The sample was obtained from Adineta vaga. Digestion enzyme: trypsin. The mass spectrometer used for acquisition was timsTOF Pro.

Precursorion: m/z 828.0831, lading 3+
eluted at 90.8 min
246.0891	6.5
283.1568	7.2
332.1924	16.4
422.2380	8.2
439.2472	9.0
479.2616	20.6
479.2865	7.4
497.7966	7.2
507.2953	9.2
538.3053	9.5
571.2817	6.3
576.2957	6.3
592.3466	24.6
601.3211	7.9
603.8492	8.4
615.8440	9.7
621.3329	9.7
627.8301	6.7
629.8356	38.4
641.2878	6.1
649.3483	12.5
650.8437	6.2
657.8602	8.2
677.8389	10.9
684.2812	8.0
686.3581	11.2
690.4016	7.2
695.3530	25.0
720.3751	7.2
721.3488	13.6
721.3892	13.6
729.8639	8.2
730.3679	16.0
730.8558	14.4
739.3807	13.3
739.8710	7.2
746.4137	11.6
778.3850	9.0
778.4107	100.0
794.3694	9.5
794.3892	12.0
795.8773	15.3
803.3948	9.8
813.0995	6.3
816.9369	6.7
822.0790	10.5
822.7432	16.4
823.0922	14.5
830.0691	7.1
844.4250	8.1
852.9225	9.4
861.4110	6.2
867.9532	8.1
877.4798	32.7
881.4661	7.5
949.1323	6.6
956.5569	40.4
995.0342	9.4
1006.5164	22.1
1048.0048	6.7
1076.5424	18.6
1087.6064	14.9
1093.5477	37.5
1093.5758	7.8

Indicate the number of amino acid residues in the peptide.
Residues: 24.

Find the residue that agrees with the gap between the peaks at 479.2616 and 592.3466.
The gap equals 113.0850 and corresponds to leucine or isoleucine (L/I), which has a residue mass of 113.0841.

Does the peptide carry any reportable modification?
No, there is none to report.

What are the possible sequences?
PLHVIEGPLMNGMSEVGELFGAGK
Estimated confidence: high

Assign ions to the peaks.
{"int(MN)": 246.0891, "y(4)": 332.1924, "b(8)²⁺": 422.2380, "y(9)²⁺": 439.2472, "y(5)": 479.2616, "y(6)": 592.3466, "b(11)²⁺": 601.3211, "b(12)-NH3²⁺": 621.3329, "b(12)²⁺": 629.8356, "b(13)-H2O²⁺": 686.3581, "b(13)²⁺": 695.3530, "y(7)": 721.3892, "b(14)-H2O²⁺": 729.8639, "b(14)-NH3²⁺": 730.3679, "b(7)": 746.4137, "y(8)": 778.4107, "b(15)-H2O²⁺": 794.3892, "b(15)²⁺": 803.3948, "precursor-H2O³⁺": 822.0790, "b(16)-NH3²⁺": 844.4250, "b(16)²⁺": 852.9225, "y(9)": 877.4798, "b(9)": 956.5569, "y(10)": 1006.5164, "y(11)-NH3": 1076.5424, "b(10)": 1087.6064, "y(11)": 1093.5477}

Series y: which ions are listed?
y4, y5, y6, y7, y8, y9, y10 and y11.

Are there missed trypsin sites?
It has none.